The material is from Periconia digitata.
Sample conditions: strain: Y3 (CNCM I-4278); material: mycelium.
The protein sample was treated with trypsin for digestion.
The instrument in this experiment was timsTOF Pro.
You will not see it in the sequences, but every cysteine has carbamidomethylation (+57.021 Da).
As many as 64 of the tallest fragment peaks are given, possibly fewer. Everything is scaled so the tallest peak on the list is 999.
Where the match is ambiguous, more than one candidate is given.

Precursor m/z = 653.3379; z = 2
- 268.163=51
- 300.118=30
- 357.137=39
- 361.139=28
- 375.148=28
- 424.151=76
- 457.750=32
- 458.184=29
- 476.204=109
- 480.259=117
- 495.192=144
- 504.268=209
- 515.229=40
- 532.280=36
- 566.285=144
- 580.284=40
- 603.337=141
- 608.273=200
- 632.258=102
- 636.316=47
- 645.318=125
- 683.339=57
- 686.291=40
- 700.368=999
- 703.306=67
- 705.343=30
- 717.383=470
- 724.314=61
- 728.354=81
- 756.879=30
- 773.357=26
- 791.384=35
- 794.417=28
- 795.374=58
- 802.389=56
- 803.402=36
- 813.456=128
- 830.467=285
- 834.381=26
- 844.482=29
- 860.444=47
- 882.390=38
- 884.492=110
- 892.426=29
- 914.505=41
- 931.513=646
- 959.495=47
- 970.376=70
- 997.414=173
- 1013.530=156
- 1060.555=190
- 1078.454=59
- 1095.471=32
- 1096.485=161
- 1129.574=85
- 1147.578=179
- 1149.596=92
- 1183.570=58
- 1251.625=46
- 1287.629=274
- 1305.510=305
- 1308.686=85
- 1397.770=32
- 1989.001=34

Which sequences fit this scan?
SASETLNVELSR (0.90)

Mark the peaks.
y4 504.268
y5 603.337
y6 717.383
y7 830.467
y8 931.513
y9 1060.555
y10 1147.578
b4 375.148
b8 802.389
y8-NH3^2 457.750
y10-H2O 1129.574
b4-H2O 357.137
b5-H2O 458.184
b7-NH3 686.291

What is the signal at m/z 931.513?
It is y8 at m/z 931.513: the last 8 residues (TLNVELSR), charge 1+.

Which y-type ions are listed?
y4, y5, y6, y7, y8, y9 and y10.

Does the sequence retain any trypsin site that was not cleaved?
It has none.

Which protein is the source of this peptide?
Protein kinase domain-containing protein (PDIGIT_LOCUS13654, A0A9W4UPD4), residues 290 to 301.